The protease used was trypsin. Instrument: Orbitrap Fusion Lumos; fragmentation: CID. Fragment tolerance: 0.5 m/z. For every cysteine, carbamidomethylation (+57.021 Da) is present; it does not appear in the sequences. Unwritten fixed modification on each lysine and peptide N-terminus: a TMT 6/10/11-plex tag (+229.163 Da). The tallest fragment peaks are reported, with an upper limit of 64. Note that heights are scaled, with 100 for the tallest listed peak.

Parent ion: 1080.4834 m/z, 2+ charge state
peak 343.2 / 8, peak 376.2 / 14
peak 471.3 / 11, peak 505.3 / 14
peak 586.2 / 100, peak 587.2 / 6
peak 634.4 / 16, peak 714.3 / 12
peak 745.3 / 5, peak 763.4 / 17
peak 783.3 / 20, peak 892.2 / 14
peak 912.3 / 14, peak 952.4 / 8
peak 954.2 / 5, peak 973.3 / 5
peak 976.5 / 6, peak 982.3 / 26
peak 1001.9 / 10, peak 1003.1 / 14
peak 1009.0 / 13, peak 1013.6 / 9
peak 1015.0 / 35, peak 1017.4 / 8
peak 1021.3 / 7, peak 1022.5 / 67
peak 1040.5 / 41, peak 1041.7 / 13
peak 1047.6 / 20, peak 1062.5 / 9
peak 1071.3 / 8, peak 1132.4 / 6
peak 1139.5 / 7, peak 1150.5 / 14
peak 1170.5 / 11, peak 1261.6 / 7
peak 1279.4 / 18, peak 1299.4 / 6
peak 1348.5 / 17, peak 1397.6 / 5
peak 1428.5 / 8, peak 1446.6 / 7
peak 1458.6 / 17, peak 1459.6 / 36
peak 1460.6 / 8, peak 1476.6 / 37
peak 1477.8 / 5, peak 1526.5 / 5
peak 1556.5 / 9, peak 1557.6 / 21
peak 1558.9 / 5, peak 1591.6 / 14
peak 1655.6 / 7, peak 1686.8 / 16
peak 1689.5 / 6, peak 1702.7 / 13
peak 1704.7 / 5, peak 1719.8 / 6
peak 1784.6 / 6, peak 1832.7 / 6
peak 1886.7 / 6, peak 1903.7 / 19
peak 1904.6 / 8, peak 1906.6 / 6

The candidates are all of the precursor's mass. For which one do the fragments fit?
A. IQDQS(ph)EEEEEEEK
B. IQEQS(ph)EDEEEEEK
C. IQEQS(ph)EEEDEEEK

Select A (IQDQS(ph)EEEEEEEK). Compare the matched b and y ions: 19 for A, 14 for B and 11 for C.

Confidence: 99%
Ions assigned:
376.2,y1+
505.3,y2+
634.4,y3+
763.4,y4+
892.2,y5+
1021.3,y6+
1150.5,y7+
1279.4,y8+
1446.6,y9+
1689.5,y11+
343.2,b1+
471.3,b2+
586.2,b3+
714.3,b4+
1139.5,b7+
1397.6,b9+
1526.5,b10+
1655.6,b11+
1784.6,b12+
745.3,y4-H2O+
1132.4,y7-H2O+
1261.6,y8-H2O+
1348.5,y9-H3PO4+
1476.6,y10-H3PO4+
1556.5,y10-H2O+
1591.6,y11-H3PO4+
1719.8,y12-H3PO4+
783.3,b5-H3PO4+
912.3,b6-H3PO4+
1170.5,b8-H3PO4+
1299.4,b9-H3PO4+
1557.6,b11-H3PO4+
1686.8,b12-H3PO4+
982.3,a6+
587.2,b3+ isotope
1477.8,y10-H3PO4+ isotope